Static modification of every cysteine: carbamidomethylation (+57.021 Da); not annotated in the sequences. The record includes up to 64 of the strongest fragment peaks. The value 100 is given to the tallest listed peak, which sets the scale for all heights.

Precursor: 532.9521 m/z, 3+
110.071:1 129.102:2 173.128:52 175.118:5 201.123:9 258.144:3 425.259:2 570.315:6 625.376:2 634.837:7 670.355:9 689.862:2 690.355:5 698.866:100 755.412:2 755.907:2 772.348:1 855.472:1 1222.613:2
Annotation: 175.118 is y1 +R; 425.259 is y3 +IH; 625.376 is y5 +SI; 855.472 is y7 +TE; 570.315 is y9^2+ +QR; 634.837 is y10^2+ +E; 670.355 is y11^2+ +A; 698.866 is y12^2+ +G; 755.412 is y13^2+ +L; 201.123 is b2 +SL; 258.144 is b3 +G; 689.862 is y12-H2O^2+; 690.355 is y12-NH3^2+; 173.128 is a2; 110.071 is Imm-H; 755.907 is y13^2+ isotope
Sequence: SLGAEQRTESIIHR
Posterior probability: 0.99
Modifications: none
Chemical formula: C66H113N23O23
Monoisotopic mass: 1595.8380 Da
Mass error: -2.2 ppm
From protein: Pigment epithelium-derived factor (SERPINF1, P36955)
Protein's organism: Homo sapiens
Observed mass: 1595.834 Da

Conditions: The sample was sourced from Homo sapiens. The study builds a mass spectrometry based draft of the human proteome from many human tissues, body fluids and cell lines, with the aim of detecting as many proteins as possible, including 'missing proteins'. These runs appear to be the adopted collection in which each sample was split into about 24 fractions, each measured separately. Fragmentation method: HCD.